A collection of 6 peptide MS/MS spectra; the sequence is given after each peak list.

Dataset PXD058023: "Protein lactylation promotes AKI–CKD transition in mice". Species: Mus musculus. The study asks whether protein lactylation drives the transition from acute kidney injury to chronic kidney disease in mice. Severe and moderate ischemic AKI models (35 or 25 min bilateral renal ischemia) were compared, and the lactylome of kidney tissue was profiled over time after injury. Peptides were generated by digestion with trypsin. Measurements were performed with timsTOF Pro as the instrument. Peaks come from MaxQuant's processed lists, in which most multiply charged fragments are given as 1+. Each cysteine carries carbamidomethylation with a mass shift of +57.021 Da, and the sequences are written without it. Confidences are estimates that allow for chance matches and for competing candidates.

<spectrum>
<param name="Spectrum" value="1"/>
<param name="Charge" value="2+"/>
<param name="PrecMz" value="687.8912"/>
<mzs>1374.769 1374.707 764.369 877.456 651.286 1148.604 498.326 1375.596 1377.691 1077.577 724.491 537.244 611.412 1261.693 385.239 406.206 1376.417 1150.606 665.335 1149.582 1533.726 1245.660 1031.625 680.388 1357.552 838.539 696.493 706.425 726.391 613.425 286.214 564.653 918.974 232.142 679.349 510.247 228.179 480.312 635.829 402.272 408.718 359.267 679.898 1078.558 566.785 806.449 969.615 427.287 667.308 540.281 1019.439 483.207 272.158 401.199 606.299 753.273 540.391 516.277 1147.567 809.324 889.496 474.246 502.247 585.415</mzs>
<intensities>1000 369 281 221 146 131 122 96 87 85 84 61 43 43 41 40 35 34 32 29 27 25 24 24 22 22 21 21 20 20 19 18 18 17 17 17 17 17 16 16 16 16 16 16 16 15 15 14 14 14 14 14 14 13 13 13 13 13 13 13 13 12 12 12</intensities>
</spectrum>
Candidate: LLAK[Lactyl]ILNMSSGR
Confidence in the match: 90%
PTMs: lactylation on K4 | Precursor error: -1.6 ppm | Cleavages seen: 9 of 11
Ion assignments:
ion	m/z
y2+	232.14
y4+	406.21
b4-H2O+	480.31
b4+	498.33
y5+	537.24
b5+	611.41
y6+	651.29
b6+	724.49
y7+	764.37
b7+	838.54
y8+	877.46
y9+	1077.58
y10+	1148.60
y11+	1261.69
precursor+	1374.77

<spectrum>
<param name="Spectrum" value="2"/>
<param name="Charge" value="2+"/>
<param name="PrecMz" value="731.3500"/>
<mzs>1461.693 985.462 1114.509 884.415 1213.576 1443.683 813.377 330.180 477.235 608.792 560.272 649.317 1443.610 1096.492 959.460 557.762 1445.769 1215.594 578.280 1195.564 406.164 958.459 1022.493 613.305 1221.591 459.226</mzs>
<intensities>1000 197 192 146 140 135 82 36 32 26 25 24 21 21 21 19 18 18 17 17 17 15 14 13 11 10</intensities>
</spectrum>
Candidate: FTVETACK[hydroxyisobutyryl]EYK
Confidence in the match: 90%
PTMs: hydroxyisobutyrylation on K8 | Precursor error: -0.2 ppm | Cleavages seen: 5 of 10
Ion assignments:
ion	m/z
b3-H2O+	330.18
b4-H2O+	459.23
b4+	477.24
y8++	557.76
b5-H2O+	560.27
b5+	578.28
b6+	649.32
y5+	813.38
y6+	884.42
y7+	985.46
y8-H2O+	1096.49
y8+	1114.51
y9-H2O+	1195.56
y9+	1213.58
precursor+	1461.69

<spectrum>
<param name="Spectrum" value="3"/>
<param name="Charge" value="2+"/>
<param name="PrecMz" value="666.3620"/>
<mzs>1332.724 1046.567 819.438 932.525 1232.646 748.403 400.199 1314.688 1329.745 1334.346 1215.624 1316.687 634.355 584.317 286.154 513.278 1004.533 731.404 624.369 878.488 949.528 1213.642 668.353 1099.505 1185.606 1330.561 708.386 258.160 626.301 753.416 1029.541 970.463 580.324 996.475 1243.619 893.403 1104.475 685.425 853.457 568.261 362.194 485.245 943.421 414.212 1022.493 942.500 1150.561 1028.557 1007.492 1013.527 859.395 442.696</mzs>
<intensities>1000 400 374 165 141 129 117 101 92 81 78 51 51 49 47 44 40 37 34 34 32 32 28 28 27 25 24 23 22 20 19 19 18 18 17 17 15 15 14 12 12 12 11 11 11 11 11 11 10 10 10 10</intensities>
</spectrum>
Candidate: VWNLANCK[hydroxyisobutyryl]LK
Confidence in the match: 90%
PTMs: hydroxyisobutyrylation on K8 | Precursor error: +2.0 ppm | Cleavages seen: 7 of 9
Ion assignments:
ion	m/z
a2+	258.16
b2+	286.15
b3+	400.20
int. WNL	414.21
b4+	513.28
b5+	584.32
y4+	634.36
y5+	748.40
y6+	819.44
y7+	932.53
y8-NH3+	1029.54
y8+	1046.57
b9+	1185.61
y9-NH3+	1215.62
y9+	1232.65

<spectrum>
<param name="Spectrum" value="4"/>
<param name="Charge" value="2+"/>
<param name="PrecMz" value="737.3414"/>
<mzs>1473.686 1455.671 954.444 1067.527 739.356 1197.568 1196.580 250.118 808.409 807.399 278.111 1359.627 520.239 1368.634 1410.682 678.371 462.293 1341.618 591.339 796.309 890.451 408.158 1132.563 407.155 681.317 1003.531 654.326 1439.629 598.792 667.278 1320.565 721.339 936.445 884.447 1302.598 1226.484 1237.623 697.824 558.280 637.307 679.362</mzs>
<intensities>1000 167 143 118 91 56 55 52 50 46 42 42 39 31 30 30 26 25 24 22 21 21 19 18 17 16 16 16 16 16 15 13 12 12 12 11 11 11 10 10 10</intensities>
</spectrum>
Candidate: NYELM[Oxidation]ESEK[hydroxyisobutyryl]TK
Confidence in the match: 90%
PTMs: oxidation on M5 and hydroxyisobutyrylation on K9 | Precursor error: -1.5 ppm | Cleavages seen: 8 of 10
Ion assignments:
ion	m/z
a2+	250.12
b2+	278.11
b3+	407.16
y3+	462.29
b4+	520.24
y4+	591.34
y9++	598.79
b5+	667.28
y5+	678.37
b6+	796.31
y6+	807.40
y7-CH4SO+	890.45
y7-H2O+	936.45
y7+	954.44
y8-CH4SO+	1003.53
y8+	1067.53
y9+	1196.58
y10-H2O+	1341.62
y10+	1359.63
precursor+	1473.69

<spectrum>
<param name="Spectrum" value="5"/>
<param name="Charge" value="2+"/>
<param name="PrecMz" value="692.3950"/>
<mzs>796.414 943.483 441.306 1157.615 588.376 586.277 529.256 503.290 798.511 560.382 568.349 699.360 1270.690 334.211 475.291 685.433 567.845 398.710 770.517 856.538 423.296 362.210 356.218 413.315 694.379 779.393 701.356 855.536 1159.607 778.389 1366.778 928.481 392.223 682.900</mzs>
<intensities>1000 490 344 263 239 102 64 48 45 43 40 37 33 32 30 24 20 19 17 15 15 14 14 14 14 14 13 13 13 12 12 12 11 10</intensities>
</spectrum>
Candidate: LLK[hydroxyisobutyryl]FPLGPCPR
Confidence in the match: 90%
PTMs: hydroxyisobutyrylation on K3 | Precursor error: +0.7 ppm | Cleavages seen: 7 of 10
Ion assignments:
ion	m/z
b5-H2O++	334.21
int. K[hydroxyisobutyryl]F	362.21
y7++	398.71
a3+	413.32
b3-H2O+	423.30
b3+	441.31
int. LK[hydroxyisobutyryl]F	475.29
y4+	529.26
a4+	560.38
y5+	586.28
b4+	588.38
b5+	685.43
y6+	699.36
a6+	770.52
y7-NH3+	779.39
y7+	796.41
b6+	798.51
b7+	855.54
y8+	943.48
y9+	1157.62
y10+	1270.69

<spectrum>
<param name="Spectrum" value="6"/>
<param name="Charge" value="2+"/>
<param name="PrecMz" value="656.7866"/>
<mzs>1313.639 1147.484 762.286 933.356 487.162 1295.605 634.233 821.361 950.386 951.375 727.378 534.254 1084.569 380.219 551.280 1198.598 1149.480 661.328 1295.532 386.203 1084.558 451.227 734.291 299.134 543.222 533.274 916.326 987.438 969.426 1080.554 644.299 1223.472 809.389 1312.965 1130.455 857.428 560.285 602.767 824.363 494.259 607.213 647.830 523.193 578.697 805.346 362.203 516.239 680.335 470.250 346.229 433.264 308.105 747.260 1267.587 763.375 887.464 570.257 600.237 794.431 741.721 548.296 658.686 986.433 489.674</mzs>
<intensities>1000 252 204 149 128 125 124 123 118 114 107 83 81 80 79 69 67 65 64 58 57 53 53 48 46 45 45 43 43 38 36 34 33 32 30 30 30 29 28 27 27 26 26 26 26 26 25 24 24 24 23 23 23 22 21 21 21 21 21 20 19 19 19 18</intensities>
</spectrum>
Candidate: YYCFQGNK[hydroxyisobutyryl]F
Confidence in the match: 90%
PTMs: hydroxyisobutyrylation on K8 | Precursor error: -0.6 ppm | Cleavages seen: 7 of 8
Ion assignments:
ion	m/z
a2+	299.13
y2-H2O+	362.20
y2+	380.22
int. GNK[hydroxyisobutyryl]	386.20
b3+	487.16
y3+	494.26
y4-H2O+	533.27
y4-NH3+	534.25
y4+	551.28
b4+	634.23
a5+	734.29
b5+	762.29
y6-NH3+	809.39
b7-NH3+	916.33
b7+	933.36
y7-NH3+	969.43
y7+	986.43
b8-NH3+	1130.46
b8+	1147.48